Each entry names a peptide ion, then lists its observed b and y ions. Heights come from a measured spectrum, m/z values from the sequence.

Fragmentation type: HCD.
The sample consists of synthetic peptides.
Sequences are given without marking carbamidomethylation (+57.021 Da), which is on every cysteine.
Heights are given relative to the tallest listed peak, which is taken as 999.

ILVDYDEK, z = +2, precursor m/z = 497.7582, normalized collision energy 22
227.175 559 b2
276.155 50 y2
326.244 40 b3
384.674 30 y6²⁺
441.216 20 y7²⁺
554.246 50 y4
669.273 170 y5
719.361 10 b6
768.341 999 y6
881.425 170 y7

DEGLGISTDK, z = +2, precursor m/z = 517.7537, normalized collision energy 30
147.113 60 y1
245.077 500 b2
262.140 80 y2
302.098 609 b3
363.187 90 y3
415.182 40 b4
450.219 330 y4
472.204 20 b5
563.304 100 y5
585.288 20 b6
620.325 979 y6
733.409 160 y7
790.430 999 y8

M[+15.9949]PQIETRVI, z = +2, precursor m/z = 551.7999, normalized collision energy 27
132.102 110 y1
231.170 40 y2
245.095 340 b2
373.154 230 b3
387.271 90 y3
429.756 80 y7²⁺
436.718 210 b7²⁺
478.282 549 y8²⁺
486.238 340 b4
488.319 450 y4
615.281 50 b5
617.362 969 y5
730.446 999 y6
858.504 599 y7
955.557 490 y8

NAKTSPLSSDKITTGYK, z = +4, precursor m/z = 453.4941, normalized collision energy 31
147.113 270 y1
186.087 80 b2
300.161 180 b6²⁺
310.176 70 y2
314.182 20 b3
367.198 140 y3
377.200 20 b11³⁺
405.740 110 y7²⁺
437.238 20 y12³⁺
463.253 90 y8²⁺
466.249 60 y13³⁺
468.245 180 y4
502.262 599 b5
506.769 250 y9²⁺
550.285 999 y10²⁺
569.293 440 y5
599.315 70 b6
606.827 150 y11²⁺
655.354 90 y12²⁺
682.377 370 y6
712.399 30 b7
749.393 20 y14²⁺
751.396 20 b15²⁺
810.472 100 y7
925.499 100 y8
1012.531 40 y9
1099.563 60 y10

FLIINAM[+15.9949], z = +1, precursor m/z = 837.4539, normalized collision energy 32
166.053 260 y1
237.090 450 y2
261.160 999 b2
351.133 260 y3
374.244 460 b3
464.217 150 y4
487.328 60 b4
672.408 40 b6

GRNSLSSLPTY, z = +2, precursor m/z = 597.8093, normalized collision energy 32
182.081 100 y1
283.129 200 y2
380.182 569 y3
456.749 10 b9²⁺
493.266 30 y4
528.289 30 b5
615.321 40 b6
702.353 300 b7
815.437 999 b8
1013.537 60 b10

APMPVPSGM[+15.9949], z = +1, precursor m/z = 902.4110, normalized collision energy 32
166.053 30 y1
169.097 70 b2
223.075 100 y2
300.138 80 b3
310.107 80 y3
397.190 110 b4
407.159 999 y4
496.259 170 b5
506.228 20 y5
603.281 150 y6
734.321 20 y7
737.365 20 b8
831.374 20 y8

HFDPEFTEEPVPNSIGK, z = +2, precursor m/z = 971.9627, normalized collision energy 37
147.113 110 y1
204.134 460 y2
285.135 729 b2
317.218 160 y3
400.162 559 b3
404.250 210 y4
518.293 50 y5
615.346 999 y6
626.257 140 b5
773.325 110 b6
811.467 170 y8
874.373 40 b7
1003.416 110 b8
1132.458 240 b9
1229.511 50 b10
1328.579 140 b11
1543.764 50 y14